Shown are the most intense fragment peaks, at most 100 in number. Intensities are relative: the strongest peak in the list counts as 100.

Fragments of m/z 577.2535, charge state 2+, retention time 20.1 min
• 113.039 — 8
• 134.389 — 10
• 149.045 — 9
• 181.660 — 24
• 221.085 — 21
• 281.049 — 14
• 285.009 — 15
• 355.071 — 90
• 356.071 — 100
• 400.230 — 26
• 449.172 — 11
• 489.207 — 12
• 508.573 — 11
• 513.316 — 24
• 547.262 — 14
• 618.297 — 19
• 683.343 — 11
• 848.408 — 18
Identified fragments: 400.230: y3 | 449.172: AM[Oxidation]TE internal | 489.207: y8-18(2+) | 547.262: y4 | 618.297: y5 | 683.343: y6-64 | 848.408: y7
Best match: SAM[Oxidation]TEAM[Oxidation]PQR
Est. probability: 90%
Next best: none in contention
Mods: oxidation on M3 and oxidation on M7
Molecular formula: C44H76N14O18S2
Monoisotopic mass: 1152.4903 Da
Mass error: +1.8 ppm
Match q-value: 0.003
Organism: Mycobacterium tuberculosis
Order taken from the database: S1-M3, T4-E5, P8-R10

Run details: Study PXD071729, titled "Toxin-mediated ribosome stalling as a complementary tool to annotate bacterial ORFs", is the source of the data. The sample under study is from Mycobacterium tuberculosis H37Rv. The digestion used trypsin. MS used: Orbitrap Eclipse.